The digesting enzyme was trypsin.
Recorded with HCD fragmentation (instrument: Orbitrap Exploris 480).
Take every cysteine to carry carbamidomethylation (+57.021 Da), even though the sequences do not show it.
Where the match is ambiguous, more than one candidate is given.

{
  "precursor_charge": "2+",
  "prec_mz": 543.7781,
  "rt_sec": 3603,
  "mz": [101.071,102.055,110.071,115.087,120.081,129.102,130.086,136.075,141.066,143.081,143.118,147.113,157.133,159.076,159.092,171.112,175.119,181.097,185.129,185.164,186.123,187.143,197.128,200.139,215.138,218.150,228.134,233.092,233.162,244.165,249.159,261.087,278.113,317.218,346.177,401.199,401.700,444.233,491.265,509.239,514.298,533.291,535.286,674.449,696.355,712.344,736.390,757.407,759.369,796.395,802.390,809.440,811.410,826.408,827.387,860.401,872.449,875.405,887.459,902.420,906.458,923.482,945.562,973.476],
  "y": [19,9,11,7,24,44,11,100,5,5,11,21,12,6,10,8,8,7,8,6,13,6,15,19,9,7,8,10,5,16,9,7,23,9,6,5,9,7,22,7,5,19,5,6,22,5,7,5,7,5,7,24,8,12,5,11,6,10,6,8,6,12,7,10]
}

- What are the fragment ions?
  129.102: y_1-18; 130.086: y_1-17; 136.075: Y immonium; 147.113: y_1; 261.087: b_2-17; 278.113: b_2; 317.218: y_3; 533.291: y_5; 696.355: y_6; 809.440: y_7; 906.458: y_8-17; 923.482: y_8

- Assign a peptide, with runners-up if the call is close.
  YNLYTDGLK, 95%

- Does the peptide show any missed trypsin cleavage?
  No missed cleavages.

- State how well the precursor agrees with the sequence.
  Error +2.1 ppm vs. calculated m/z 543.7769.

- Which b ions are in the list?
  b2.